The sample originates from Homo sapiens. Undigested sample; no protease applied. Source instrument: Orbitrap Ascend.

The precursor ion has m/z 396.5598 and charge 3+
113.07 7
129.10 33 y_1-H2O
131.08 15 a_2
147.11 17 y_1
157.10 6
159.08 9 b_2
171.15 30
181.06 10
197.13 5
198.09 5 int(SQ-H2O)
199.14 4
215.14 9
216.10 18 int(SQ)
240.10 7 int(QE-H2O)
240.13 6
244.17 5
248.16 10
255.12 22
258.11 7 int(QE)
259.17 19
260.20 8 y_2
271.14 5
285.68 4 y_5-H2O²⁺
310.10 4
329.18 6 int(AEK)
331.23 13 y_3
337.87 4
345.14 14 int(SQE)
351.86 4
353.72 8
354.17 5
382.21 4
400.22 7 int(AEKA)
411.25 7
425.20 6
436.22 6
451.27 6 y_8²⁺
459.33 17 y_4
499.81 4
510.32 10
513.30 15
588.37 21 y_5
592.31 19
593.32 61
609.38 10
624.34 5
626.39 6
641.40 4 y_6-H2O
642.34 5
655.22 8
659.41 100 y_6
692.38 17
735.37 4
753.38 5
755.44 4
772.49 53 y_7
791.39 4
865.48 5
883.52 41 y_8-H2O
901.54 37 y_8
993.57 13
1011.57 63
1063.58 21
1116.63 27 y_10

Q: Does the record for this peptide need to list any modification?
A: The answer is no.

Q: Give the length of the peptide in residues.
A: The peptide is 11 residues long.

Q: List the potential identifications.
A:
1) ASQEIAEKALK	99%